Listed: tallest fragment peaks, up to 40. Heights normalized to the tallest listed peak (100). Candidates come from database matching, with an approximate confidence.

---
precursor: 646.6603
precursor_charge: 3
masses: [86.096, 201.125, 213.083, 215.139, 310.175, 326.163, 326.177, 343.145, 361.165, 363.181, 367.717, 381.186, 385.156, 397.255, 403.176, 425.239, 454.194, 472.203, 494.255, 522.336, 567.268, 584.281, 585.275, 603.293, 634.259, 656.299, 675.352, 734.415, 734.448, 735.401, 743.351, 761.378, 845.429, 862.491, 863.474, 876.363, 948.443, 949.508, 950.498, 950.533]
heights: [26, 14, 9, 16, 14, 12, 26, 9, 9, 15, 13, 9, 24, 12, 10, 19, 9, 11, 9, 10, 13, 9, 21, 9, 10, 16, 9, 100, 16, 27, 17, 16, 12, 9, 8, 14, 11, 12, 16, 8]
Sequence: ELC[Carbamidomethyl]SLASDLSQPDLVYK
Confidence: 0.90
Mods: carbamidomethylation on C3 | Theoretical neutral mass: 1936.9452 Da | Bond coverage: 8 of 16 | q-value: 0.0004 | Species: Homo sapiens | Neutral mass: 1936.959 Da
Fragment assignments: [(86.096, "imm(L/I)"), (201.125, "int. SL"), (215.139, "a2+"), (310.175, "y2+"), (326.177, "int. PDL"), (367.717, "y6++"), (385.156, "b3-H2O+"), (403.176, "b3+"), (522.336, "y4+"), (585.275, "b5-H2O+"), (603.293, "b5+"), (656.299, "b6-H2O+"), (734.415, "y6+"), (743.351, "b7-H2O+"), (845.429, "y7-NH3+"), (862.491, "y7+"), (876.363, "b8+"), (949.508, "y8+")]

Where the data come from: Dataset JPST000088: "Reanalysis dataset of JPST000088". Taxonomy: Homo sapiens. For digestion, trypsin was used. Instrument used: TripleTOF 5600.